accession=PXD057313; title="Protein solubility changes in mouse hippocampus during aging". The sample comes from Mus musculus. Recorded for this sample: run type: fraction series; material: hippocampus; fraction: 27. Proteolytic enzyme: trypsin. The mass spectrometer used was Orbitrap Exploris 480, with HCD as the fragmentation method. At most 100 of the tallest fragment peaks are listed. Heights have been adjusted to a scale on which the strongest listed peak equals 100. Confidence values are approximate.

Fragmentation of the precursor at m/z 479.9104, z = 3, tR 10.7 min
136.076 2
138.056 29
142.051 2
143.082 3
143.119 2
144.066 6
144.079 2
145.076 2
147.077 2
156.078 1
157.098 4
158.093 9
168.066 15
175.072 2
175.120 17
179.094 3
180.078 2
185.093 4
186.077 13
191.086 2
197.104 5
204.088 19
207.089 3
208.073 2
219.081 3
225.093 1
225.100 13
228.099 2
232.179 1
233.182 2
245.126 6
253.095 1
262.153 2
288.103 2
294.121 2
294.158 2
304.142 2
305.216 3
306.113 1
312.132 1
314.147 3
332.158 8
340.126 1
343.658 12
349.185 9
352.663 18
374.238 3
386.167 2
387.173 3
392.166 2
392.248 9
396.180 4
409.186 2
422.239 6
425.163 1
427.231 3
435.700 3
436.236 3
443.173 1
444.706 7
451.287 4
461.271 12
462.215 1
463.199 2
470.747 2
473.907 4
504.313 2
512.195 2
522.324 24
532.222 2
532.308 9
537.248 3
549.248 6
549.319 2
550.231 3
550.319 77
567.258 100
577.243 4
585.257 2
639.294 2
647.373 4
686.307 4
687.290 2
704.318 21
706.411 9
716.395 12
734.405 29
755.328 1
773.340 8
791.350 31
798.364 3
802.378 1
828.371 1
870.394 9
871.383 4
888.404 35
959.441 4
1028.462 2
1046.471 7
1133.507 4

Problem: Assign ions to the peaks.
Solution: 147.077 = int(SS-CO), 157.098 = int(PS-CO), 158.093 = y1-NH3+, 175.072 = int(SS), 175.120 = y1+, 185.093 = int(PS), 191.086 = int(SM-CO), 197.104 = int(SH-CO), 207.089 = int(SH-H2O), 219.081 = int(SM), 225.100 = int(SH), 245.126 = y2-NH3+, 262.153 = y2+, 288.103 = int(SMS-H2O), 294.121 = int(SHS-H2O), 305.216 = intact tag, 306.113 = int(SMS), 312.132 = int(SHS), 332.158 = y3-NH3+, 343.658 = y6-H2O++, 349.185 = y3+, 352.663 = y6++, 387.173 = y7-H2O++, 392.248 = b1+, 396.180 = y7++, 409.186 = int(PSHS), 427.231 = b6-H2O++, 435.700 = y8-H2O++, 436.236 = b6++, 443.173 = int(SHSM), 444.706 = y8++, 451.287 = a2+, 461.271 = b2-H2O+, 462.215 = y4-H2O+, 463.199 = y4-NH3+, 470.747 = b7-H2O++, 473.907 = parent-H2O+++, 522.324 = a3+, 532.308 = b3-H2O+, 549.248 = y5-H2O+, 550.231 = y5-NH3+, 550.319 = b3+, 567.258 = y5+, 647.373 = b4+, 686.307 = y6-H2O+, 687.290 = y6-NH3+, 704.318 = y6+, 706.411 = a5+, 716.395 = b5-H2O+, 734.405 = b5+, 773.340 = y7-H2O+, 791.350 = y7+, 870.394 = y8-H2O+, 871.383 = y8-NH3+, 888.404 = y8+, 959.441 = y9+, 1028.462 = y10-H2O+, 1046.471 = y10+

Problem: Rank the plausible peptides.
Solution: (tmtpro)-SSAPSHSMSSR, 99%

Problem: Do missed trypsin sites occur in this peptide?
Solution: The peptide contains none.

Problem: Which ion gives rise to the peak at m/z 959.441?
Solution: m/z 959.441: y9+, the last 9 residues (APSHSMSSR), charge 1+.

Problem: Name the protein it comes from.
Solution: Disks large-associated protein 4 (Dlgap4, B1AZP2), residues 701 to 711.

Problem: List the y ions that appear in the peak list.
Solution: y1, y2, y3, y5, y6, y7, y8, y9 and y10.